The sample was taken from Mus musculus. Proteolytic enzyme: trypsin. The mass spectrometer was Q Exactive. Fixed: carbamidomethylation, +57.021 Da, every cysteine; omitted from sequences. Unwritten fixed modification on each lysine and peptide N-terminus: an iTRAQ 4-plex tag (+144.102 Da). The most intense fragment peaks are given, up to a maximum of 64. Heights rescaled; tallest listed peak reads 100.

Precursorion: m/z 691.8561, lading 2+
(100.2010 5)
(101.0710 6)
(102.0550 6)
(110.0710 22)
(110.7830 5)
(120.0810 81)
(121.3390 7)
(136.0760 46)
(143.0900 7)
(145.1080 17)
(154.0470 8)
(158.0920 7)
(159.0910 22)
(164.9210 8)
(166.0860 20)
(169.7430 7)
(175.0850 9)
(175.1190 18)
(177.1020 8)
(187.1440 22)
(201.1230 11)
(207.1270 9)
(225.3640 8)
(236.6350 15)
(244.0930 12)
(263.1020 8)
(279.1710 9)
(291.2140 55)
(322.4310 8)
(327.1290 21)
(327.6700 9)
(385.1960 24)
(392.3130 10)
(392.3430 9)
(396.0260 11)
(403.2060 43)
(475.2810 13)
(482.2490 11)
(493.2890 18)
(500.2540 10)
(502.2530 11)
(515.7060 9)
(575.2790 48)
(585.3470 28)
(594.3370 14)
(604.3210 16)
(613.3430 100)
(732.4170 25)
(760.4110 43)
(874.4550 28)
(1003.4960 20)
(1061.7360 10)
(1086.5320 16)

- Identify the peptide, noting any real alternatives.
  GNSPLFNETLF
ID confidence: 99%

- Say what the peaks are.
  imm E	102.0550
imm F	120.0810
intact tag	145.1080
y1+	166.0860
internal NE	244.0930
y2+	279.1710
b3-H2O+	385.1960
b3+	403.2060
b4-H2O+	482.2490
b4+	500.2540
a5+	585.3470
b5+	613.3430
a6+	732.4170
b6+	760.4110
b7+	874.4550
b8+	1003.4960
b9-H2O+	1086.5320

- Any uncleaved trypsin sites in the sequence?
  None present.